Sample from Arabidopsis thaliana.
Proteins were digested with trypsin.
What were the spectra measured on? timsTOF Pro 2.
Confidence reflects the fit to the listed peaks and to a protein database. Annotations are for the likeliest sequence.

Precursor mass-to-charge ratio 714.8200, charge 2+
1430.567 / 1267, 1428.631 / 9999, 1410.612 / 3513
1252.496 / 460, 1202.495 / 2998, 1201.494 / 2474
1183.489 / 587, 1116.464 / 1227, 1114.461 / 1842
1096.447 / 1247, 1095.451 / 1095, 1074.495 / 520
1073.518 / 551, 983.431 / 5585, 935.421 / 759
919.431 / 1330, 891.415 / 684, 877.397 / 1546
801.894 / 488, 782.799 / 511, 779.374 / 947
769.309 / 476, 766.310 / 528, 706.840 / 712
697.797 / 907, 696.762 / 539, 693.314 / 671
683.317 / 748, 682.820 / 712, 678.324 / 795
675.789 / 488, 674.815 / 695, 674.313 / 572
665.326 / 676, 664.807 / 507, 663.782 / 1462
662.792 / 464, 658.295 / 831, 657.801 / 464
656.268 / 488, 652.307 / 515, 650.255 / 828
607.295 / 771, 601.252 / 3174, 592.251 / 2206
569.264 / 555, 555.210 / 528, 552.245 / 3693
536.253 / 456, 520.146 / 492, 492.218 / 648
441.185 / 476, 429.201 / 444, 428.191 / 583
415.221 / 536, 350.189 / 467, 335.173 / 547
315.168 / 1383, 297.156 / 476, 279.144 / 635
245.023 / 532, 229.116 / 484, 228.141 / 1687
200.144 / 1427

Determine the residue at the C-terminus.
Residue: lysine (K).

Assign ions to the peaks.
y5+ = 552.25, y6+ +L = 665.33, y7+ +N = 779.37, y9+ +GM(ox) = 983.43, y9++ = 492.22, y10+ +M = 1114.46, y11+ +S = 1201.49, y11++ = 601.25, y12++ +L = 657.80, b3+ +NLS = 315.17, b6+ +MGM(ox) = 650.26, b8+ +NL = 877.40, y9-CH4SO+ = 919.43, y10-H2O+ = 1096.45, y11-H2O+ = 1183.49, y11-H2O++ = 592.25, b3-H2O+ = 297.16, b4-H2O+ = 428.19, parent-CH4SO++ = 682.82, parent+ = 1428.63, parent-CH4SO++ isotope = 683.32, y11+ isotope = 1202.50

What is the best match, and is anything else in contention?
{"NLSMGM(ox)NLGNM(ox)SK": "99%"}